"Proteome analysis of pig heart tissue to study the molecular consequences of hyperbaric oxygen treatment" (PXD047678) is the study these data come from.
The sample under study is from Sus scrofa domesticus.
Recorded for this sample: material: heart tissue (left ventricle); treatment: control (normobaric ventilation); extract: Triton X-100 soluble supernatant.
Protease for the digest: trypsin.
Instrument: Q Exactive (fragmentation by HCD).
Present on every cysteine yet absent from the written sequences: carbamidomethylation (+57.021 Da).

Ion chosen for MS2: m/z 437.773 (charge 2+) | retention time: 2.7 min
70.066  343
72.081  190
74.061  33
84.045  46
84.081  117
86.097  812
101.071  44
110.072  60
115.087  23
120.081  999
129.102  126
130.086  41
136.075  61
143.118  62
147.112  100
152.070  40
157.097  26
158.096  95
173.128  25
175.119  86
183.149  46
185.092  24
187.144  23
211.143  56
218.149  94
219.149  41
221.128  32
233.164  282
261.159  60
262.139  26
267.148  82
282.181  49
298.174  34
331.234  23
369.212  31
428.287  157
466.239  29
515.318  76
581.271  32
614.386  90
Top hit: LFVSPLAK
Chance of being right: 0.99
PTMs: none | Monoisotopic mass: 873.5324 Da | Matched intensity: 82% | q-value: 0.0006 | Observed mass: 873.531 Da | Residues the ladder does not order: L1-F2
Peak labels: y1 = 147.112, y2 = 218.149, y3 = 331.234, y4 = 428.287, y5 = 515.318, y6 = 614.386, b2 = 261.159, y1-H2O = 129.102, y1-NH3 = 130.086, a2 = 233.164, internal-SP-CO = 157.097, internal-PL-CO = 183.149, internal-SP = 185.092, internal-PL = 211.143, internal-PLA = 282.181, internal-SPL = 298.174, internal-SPLA = 369.212, imm. P = 70.066, imm. V = 72.081, imm. K-NH3 = 84.081, imm. L/I = 86.097, imm. F = 120.081